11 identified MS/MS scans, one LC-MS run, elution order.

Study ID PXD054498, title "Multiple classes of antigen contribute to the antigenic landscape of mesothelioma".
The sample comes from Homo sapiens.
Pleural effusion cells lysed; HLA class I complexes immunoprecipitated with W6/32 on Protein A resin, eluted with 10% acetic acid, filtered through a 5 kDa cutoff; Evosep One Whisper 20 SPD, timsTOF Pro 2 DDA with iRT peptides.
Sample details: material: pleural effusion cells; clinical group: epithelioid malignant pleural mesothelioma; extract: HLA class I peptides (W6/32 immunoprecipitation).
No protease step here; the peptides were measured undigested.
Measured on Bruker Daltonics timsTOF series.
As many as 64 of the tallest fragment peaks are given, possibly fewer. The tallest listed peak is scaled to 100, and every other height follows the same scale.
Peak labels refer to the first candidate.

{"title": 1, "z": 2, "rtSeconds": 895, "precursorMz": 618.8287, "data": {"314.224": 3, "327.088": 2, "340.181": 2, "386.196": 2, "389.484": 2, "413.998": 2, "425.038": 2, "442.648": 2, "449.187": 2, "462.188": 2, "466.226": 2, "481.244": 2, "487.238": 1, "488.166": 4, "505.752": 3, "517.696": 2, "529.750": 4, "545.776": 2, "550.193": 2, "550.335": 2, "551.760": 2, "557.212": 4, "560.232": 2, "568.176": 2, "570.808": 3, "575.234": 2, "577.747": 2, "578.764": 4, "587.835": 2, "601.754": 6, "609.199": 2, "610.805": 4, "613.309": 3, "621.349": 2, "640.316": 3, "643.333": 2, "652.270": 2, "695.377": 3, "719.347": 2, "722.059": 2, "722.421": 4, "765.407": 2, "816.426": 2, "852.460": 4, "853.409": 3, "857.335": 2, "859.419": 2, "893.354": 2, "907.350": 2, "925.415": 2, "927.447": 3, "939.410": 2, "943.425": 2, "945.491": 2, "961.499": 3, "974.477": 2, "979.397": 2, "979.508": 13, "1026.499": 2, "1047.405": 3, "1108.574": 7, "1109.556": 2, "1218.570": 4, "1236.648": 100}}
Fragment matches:
386.196: b3
481.244: y8-H2O++
545.776: y9-H2O++
550.335: y4
621.349: y5
722.421: y6
961.499: y8-H2O
979.508: y8
1108.574: y9
1236.648: precursor
Peptide candidates:
#1 KEQETALRVY	90%
Calculated monoisotopic mass: 1235.6510 Da | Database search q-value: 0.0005 | Organism: Homo sapiens

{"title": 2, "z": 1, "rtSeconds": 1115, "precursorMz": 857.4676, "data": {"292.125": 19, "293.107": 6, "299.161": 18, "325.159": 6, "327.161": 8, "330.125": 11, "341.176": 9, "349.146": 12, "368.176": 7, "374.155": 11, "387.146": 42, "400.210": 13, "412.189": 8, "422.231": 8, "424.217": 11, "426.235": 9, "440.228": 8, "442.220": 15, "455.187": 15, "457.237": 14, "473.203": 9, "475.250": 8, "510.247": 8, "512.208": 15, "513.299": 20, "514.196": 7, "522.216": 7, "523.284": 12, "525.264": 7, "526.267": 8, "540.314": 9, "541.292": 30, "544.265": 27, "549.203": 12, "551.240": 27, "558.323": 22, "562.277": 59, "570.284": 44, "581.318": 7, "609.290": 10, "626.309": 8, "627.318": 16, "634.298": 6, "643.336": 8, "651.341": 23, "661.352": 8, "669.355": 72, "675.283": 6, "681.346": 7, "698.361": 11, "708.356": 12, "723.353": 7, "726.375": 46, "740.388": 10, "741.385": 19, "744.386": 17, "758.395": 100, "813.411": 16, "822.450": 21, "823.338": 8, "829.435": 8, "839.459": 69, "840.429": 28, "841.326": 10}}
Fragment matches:
341.176: PVSG internal
400.210: y4-H2O
422.231: b5-H2O
457.237: y5-H2O
475.250: y5
513.299: a6
523.284: b6-H2O
541.292: b6
544.265: y6-H2O
562.277: y6
570.284: PVSGTQ internal
643.336: y7-H2O
651.341: b7-H2O
661.352: y7
669.355: b7
708.356: b8-H2O
726.375: b8
740.388: y8-H2O
741.385: y8-NH3
758.395: y8
839.459: precursor-H2O
840.429: precursor-NH3
Peptide candidates:
#1 VPVSGTQGL	99%
Calculated monoisotopic mass: 856.4654 Da | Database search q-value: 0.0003 | Organism: Homo sapiens

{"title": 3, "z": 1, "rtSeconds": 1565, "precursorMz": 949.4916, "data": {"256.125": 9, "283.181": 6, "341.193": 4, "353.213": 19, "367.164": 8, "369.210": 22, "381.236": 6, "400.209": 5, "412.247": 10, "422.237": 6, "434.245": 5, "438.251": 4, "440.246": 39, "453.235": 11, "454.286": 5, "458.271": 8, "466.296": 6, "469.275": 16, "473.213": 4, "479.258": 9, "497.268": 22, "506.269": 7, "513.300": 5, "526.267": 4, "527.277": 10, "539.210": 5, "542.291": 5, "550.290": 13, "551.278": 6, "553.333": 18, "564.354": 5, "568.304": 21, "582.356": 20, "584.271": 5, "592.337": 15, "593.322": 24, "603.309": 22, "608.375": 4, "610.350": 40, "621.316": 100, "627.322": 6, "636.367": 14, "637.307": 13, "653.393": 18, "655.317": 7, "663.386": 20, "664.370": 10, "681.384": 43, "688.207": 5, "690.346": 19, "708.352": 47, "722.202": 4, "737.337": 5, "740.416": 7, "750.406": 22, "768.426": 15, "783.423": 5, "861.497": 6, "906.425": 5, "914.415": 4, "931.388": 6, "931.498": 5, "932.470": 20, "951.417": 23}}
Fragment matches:
256.125: SPA internal
353.213: PALA internal
369.210: SPAL internal
440.246: PALAS internal
453.235: y4
469.275: a5
479.258: b5-H2O
497.268: b5
506.269: y5-H2O
582.356: a6
592.337: b6-H2O
593.322: b6-NH3
603.309: y6-H2O
610.350: b6
621.316: y6
653.393: a7
663.386: b7-H2O
664.370: b7-NH3
681.384: b7
690.346: y7-H2O
708.352: y7
740.416: a8
750.406: b8-H2O
768.426: b8
931.498: precursor-H2O
932.470: precursor-NH3
Peptide candidates:
#1 LQSPALASY	99%
Calculated monoisotopic mass: 948.4916 Da | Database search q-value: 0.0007 | Organism: Homo sapiens

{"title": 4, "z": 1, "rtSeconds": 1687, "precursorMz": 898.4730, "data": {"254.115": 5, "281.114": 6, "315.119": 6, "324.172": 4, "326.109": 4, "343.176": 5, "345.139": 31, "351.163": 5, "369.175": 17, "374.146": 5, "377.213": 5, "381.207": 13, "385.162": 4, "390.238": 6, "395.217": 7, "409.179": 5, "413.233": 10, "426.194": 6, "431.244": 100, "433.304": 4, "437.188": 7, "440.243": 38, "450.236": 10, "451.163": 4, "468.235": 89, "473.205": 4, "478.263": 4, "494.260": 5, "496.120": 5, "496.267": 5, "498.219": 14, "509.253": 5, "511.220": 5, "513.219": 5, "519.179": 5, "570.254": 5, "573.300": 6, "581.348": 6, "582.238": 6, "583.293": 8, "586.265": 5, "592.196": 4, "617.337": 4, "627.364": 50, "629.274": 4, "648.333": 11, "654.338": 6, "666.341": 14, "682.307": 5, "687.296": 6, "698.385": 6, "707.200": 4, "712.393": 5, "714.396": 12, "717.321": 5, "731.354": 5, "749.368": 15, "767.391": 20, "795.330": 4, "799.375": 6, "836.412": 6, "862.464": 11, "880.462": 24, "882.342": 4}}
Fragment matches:
351.163: b4-H2O
369.175: b4
381.207: PSPV internal
413.233: y4-H2O
431.244: y4
440.243: a5
450.236: b5-H2O
468.235: b5
478.263: PSPVP internal
496.267: PVPTT internal
627.364: y6
648.333: b7-H2O
666.341: b7
714.396: y7
749.368: b8-H2O
767.391: b8
880.462: precursor-H2O
Peptide candidates:
#1 SPSPVPTTL	99%
Calculated monoisotopic mass: 897.4807 Da | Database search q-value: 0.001 | Organism: Homo sapiens

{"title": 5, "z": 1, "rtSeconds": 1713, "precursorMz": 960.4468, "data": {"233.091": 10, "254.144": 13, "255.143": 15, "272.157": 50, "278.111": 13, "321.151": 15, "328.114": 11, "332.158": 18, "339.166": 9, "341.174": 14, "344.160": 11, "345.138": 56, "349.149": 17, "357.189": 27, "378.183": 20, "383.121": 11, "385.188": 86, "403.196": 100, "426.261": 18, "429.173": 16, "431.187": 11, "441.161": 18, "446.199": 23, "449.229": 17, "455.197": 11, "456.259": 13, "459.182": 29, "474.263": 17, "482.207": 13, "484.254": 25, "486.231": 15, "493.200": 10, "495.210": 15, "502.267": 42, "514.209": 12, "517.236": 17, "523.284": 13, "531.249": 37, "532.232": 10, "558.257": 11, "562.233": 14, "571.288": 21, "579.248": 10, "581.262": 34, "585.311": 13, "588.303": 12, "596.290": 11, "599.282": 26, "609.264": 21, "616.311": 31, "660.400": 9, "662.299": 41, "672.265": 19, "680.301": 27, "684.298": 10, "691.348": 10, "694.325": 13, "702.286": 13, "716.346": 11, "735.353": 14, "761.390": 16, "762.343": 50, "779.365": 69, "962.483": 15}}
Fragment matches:
233.091: TM internal
272.157: b3
278.111: NY internal
332.158: VTM internal
345.138: y2
385.188: b4-H2O
403.196: b4
446.199: TMVN internal
459.182: y3
474.263: a5
484.254: b5-H2O
502.267: b5
558.257: y4
588.303: a6
599.282: b6-NH3
616.311: b6
672.265: y5-NH3
762.343: b7-NH3
779.365: b7
Peptide candidates:
#1 AVTMVNYY	99%
Calculated monoisotopic mass: 959.4423 Da | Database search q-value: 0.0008 | Organism: Homo sapiens

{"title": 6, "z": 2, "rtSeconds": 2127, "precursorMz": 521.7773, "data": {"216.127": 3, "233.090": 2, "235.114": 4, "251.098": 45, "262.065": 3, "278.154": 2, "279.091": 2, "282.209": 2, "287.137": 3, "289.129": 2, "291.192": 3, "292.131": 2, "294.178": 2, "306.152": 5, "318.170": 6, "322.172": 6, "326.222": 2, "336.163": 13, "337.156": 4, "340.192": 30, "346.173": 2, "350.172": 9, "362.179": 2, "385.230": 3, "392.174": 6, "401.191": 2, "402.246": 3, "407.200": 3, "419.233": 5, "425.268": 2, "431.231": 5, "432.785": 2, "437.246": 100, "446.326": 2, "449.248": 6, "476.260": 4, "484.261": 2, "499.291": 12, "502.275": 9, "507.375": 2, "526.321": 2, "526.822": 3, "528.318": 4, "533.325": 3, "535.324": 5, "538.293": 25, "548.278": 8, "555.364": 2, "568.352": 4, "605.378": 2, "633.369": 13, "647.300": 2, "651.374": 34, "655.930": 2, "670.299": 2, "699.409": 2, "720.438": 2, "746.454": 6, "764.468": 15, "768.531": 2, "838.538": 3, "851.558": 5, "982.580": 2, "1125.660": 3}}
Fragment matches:
235.114: PH internal
251.098: a2
279.091: b2
306.152: PHA internal
336.163: TPH internal
340.192: y3
392.174: b3
407.200: TPHA internal
419.233: y4-H2O
425.268: IITP internal
437.246: y4
449.248: ITPH internal
538.293: y5
633.369: y6-H2O
651.374: y6
746.454: y7-H2O
764.468: y7
Peptide candidates:
#1 DYIITPHAL	95%
Calculated monoisotopic mass: 1041.5495 Da | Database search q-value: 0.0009 | Organism: Homo sapiens

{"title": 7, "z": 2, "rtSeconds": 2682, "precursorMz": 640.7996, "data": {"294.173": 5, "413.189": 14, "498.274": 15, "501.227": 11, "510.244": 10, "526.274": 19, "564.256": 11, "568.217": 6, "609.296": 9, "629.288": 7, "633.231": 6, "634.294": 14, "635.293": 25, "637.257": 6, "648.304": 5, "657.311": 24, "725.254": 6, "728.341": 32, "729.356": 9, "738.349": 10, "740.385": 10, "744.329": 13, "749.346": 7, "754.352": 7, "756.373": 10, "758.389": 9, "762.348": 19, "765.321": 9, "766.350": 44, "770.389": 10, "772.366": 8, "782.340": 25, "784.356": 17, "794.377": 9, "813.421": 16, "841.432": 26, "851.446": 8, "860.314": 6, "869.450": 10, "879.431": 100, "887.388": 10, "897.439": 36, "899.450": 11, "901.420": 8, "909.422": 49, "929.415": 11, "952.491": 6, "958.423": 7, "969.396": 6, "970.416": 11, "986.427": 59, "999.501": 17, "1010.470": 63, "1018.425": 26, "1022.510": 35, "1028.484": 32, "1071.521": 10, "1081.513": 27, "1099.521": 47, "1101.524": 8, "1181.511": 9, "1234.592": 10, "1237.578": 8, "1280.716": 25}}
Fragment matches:
413.189: FQH internal
501.227: b4-H2O
510.244: QHLM internal
526.274: IFQH internal
629.288: b5-H2O
634.294: y5
762.348: y6
766.350: b6-H2O
784.356: b6
869.450: a7
879.431: b7-H2O
897.439: b7
909.422: y7
1010.470: b8-H2O
1022.510: y8
1028.484: b8
1071.521: a9
1081.513: b9-H2O
1099.521: b9
Peptide candidates:
#1 EEIFQHLMAY	99%
Calculated monoisotopic mass: 1279.5907 Da | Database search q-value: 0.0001 | Organism: Homo sapiens

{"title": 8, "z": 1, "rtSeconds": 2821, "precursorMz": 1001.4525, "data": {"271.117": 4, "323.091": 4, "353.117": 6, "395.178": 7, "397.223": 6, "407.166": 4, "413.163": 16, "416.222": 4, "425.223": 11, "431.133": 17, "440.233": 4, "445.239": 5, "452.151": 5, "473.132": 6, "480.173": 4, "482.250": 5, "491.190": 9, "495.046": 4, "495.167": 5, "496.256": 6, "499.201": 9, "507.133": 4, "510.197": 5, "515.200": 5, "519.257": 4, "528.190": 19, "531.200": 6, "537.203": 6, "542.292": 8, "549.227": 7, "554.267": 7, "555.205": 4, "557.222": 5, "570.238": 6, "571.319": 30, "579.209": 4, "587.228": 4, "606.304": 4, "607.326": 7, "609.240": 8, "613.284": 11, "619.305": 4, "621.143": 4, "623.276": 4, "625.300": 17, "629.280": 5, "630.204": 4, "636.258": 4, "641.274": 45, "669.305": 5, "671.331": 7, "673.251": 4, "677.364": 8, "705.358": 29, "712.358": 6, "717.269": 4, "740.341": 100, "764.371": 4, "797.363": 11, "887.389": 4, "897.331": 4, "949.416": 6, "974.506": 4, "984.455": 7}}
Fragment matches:
413.163: EADP internal
431.133: b4
528.190: b5
571.319: y5
613.284: a6
641.274: b6
740.341: b7
797.363: b8
Peptide candidates:
#1 DEADPLVGW	99%
Calculated monoisotopic mass: 1000.4502 Da | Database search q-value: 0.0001 | Organism: Homo sapiens

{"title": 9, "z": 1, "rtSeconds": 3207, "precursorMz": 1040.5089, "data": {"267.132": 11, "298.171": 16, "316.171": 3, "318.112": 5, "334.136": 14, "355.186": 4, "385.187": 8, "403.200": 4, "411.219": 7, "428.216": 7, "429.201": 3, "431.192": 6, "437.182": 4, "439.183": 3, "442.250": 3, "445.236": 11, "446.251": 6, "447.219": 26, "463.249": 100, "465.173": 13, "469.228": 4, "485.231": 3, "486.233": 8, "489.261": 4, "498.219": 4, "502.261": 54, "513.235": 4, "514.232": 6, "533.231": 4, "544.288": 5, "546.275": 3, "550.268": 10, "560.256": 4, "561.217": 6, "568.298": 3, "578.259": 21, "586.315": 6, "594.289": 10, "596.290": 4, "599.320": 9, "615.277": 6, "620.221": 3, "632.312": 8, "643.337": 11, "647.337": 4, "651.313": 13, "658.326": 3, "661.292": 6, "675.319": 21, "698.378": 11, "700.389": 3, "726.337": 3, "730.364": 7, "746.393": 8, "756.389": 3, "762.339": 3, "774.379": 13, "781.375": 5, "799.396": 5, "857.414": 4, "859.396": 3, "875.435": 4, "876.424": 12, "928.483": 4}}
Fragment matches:
267.132: y2
298.171: PVT internal
318.112: EGM internal
334.136: FEG internal
385.187: GMPV internal
445.236: y4-H2O
447.219: b4
463.249: y4
465.173: FEGM internal
550.268: a5
560.256: b5-H2O
578.259: b5
594.289: y5
651.313: y6
675.319: b6
746.393: a7
762.339: y7-H2O
774.379: b7
857.414: b8-H2O
875.435: b8
Peptide candidates:
#1 IFEGMPVTF	99%
Calculated monoisotopic mass: 1039.5049 Da | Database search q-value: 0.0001 | Organism: Homo sapiens

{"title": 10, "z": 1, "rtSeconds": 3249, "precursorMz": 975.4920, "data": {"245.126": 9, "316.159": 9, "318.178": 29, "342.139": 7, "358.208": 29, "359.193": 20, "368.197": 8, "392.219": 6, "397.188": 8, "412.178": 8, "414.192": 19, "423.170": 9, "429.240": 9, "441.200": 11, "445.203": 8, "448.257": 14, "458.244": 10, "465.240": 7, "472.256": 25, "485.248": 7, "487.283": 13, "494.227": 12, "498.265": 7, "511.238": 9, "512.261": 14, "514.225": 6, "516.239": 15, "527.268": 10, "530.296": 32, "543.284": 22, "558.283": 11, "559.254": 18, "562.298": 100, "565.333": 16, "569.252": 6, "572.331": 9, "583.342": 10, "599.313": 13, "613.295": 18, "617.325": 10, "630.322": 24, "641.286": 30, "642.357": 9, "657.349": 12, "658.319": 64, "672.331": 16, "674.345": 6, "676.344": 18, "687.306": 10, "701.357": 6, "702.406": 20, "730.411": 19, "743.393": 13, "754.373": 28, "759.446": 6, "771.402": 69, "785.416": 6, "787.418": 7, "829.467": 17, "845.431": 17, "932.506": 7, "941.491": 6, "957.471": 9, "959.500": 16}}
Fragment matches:
318.178: y2
358.208: PFL internal
414.192: b4
465.240: y3
472.256: NPFL internal
494.227: b5-NH3
511.238: b5
562.298: y4
630.322: a6
641.286: b6-NH3
658.319: b6
676.344: y5
743.393: a7
754.373: b7-NH3
771.402: b7
957.471: precursor-H2O
Peptide candidates:
#1 AEVNPFLW	99%
Calculated monoisotopic mass: 974.4862 Da | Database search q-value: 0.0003 | Organism: Homo sapiens

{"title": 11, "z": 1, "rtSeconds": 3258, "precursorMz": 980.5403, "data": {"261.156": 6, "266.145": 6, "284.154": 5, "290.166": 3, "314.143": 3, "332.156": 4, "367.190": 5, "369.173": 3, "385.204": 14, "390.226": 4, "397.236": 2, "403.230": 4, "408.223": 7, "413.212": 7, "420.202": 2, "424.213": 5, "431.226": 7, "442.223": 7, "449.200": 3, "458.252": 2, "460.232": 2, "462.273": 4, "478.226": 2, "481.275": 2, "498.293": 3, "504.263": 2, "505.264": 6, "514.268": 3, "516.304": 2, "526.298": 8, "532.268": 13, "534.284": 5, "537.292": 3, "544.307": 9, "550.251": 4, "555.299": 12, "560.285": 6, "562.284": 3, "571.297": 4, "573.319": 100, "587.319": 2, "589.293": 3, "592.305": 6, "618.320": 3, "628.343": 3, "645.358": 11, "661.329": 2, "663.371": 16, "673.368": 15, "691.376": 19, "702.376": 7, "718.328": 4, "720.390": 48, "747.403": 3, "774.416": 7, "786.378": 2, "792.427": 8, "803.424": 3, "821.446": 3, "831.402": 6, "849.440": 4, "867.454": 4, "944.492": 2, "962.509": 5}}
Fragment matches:
261.156: b2
266.145: PSV-H2O internal
284.154: PSV internal
290.166: y3
314.143: FPS-H2O internal
332.156: FPS internal
385.204: PSVT internal
408.223: b3
431.226: FPSV internal
442.223: PSVTG internal
458.252: y5-H2O
505.264: b4
555.299: y6-H2O
573.319: y6
592.305: b5
663.371: a6
673.368: b6-H2O
691.376: b6
702.376: y7-H2O
720.390: y7
774.416: b7-H2O
792.427: b7
821.446: a8
849.440: b8
867.454: y8
962.509: precursor-H2O
Peptide candidates:
#1 IFFPSVTGI	99%
Calculated monoisotopic mass: 979.5379 Da | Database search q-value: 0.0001